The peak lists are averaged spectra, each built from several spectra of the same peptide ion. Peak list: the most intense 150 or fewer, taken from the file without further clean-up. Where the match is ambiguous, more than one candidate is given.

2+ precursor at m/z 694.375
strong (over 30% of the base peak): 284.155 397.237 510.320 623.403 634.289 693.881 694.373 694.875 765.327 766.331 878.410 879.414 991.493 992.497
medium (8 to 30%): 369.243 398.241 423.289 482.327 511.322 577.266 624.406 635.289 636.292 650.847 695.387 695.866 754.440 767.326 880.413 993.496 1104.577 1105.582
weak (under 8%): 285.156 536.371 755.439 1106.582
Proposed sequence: SPVLLLMGGGMGAGK
Confidence in the match: 99%
Other possibilities: none found
Mods: none
Bond coverage: 7 of 14
Residues whose order the peaks leave open: P2-V3, G9-K15
What each peak is: 577.266 y7; 634.289 y8; 765.327 y9; 878.410 y10; 991.493 y11; 1104.577 y12; 650.847 y14²⁺; 284.155 b3; 397.237 b4; 510.320 b5; 623.403 b6; 754.440 b7; 369.243 a4; 482.327 a5; 694.373 precursor²⁺; 423.289 internal PVLL; 536.371 internal PVLLL; 285.156 b3 13C; 398.241 b4 13C; 511.322 b5 13C; 624.406 b6 13C; 635.289 y8 13C; 636.292 y8 13C2; 694.875 precursor²⁺ 13C; 695.387 precursor²⁺ 13C2; 755.439 b7 13C; 766.331 y9 13C; 767.326 y9 13C2; 879.414 y10 13C; 880.413 y10 13C2; 992.497 y11 13C; 993.496 y11 13C2; 1105.582 y12 13C; 1106.582 y12 13C2

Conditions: The sample was sourced from Zea mays. Fragmented by CID.